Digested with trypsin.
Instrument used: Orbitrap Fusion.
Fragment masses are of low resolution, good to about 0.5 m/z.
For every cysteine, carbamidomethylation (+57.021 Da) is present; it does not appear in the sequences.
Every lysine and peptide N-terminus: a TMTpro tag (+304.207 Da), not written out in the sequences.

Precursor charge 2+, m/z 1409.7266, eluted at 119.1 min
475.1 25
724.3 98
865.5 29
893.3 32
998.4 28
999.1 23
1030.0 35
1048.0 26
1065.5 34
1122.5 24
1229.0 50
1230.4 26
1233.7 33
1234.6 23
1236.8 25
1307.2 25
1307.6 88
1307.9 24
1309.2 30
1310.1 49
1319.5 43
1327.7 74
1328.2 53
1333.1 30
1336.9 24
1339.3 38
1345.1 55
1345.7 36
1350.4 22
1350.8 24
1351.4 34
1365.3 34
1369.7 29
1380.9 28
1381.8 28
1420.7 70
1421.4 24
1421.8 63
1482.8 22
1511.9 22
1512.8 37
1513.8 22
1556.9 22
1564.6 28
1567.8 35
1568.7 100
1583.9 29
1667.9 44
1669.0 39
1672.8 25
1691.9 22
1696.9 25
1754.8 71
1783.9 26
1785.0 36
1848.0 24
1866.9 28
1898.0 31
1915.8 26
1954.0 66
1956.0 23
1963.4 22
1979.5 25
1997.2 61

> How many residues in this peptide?
Length: 23 residues.

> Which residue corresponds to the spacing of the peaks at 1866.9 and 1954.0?
A gap of 87.1 fits serine (S), residue mass 87.0.

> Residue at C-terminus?
F, phenylalanine.

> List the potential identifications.
DGFQLSLGNALFTDLVVDVQDTF - 99%

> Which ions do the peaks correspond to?
724.3 [y6] | 1307.6 [b10] | 1420.7 [b11] | 1954.0 [y18] | 1785.0 [b14 M+1] | 1567.8 [b12] | 1065.5 [b7] | 865.5 [b5] | 1866.9 [y17] | 1783.9 [b14] | 1236.8 [b9] | 1696.9 [y15] | 1122.5 [b8] | 1511.9 [y13]

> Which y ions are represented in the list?
y6, y13, y15, y17 and y18.

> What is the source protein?
Serpin family A member 5 (SERPINA5, A0A5F8AF89), residues 226 to 248; it is shared, with other genes numbering 1.

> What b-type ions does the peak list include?
b5, b7, b8, b9, b10, b11, b12 and b14.

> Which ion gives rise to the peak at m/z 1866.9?
m/z 1866.9 corresponds to y17, i.e. the last 17 residues (LGNALFTDLVVDVQDTF), charge 1+.